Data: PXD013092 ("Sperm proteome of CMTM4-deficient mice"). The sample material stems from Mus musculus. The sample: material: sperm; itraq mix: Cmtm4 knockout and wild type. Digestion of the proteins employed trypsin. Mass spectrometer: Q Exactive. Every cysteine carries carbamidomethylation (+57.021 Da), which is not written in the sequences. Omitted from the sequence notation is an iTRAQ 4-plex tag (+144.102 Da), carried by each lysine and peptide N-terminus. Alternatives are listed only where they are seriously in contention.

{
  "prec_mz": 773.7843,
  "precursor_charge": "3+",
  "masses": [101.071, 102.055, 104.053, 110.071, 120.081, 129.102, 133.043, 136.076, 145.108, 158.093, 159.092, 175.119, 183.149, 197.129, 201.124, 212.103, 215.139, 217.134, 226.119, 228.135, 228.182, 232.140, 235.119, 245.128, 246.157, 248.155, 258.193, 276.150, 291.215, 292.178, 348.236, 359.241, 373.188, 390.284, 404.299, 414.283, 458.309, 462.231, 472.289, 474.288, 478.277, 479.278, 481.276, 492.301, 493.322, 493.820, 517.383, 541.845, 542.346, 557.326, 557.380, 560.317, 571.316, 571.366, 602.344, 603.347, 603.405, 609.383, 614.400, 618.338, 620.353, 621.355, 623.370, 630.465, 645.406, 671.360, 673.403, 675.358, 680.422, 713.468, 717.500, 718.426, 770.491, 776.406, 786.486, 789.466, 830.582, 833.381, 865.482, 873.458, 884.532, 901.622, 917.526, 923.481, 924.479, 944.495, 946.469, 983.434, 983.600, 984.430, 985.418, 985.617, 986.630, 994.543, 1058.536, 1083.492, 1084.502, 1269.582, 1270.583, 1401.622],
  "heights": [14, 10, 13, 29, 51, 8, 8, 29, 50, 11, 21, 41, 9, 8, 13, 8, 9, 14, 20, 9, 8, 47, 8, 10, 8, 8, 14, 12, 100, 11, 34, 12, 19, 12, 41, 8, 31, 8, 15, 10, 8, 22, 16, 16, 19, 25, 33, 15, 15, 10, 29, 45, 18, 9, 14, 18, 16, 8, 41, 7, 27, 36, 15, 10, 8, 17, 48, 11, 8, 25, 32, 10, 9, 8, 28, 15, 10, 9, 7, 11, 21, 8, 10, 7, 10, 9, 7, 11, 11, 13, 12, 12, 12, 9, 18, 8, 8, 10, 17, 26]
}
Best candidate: ITVVGVGNVGM(ox)ACAISILLK
Match probability: 99%
Runners-up: none in contention
Mods: oxidation on M11
Elemental formula: C97[13C]6H183N25[15N]2O28S2
Calculated mass: 2318.3309 Da
Bonds covered: 16 of 19
Protein match: L-lactate dehydrogenase C chain (Ldhc, P00342)
Protein positions: 23-42
Measured neutral mass: 2318.331 Da
Interpreted peaks:
- 291.215: y1+
- 145.108: cleaved tag
- 404.299: y2+
- 614.400: b5+
- 517.383: y3+
- 717.500: y5+
- 458.309: b3+
- 557.380: b4+
- 713.468: b6+
- 884.532: b8+
- 258.193: b1+
- 104.053: immonium M
- 359.241: b2+
- 983.600: b9+
- 630.465: y4+
- 830.582: y6+
- 770.491: b7+
- 901.622: y7+
- 133.043: immonium C(cam)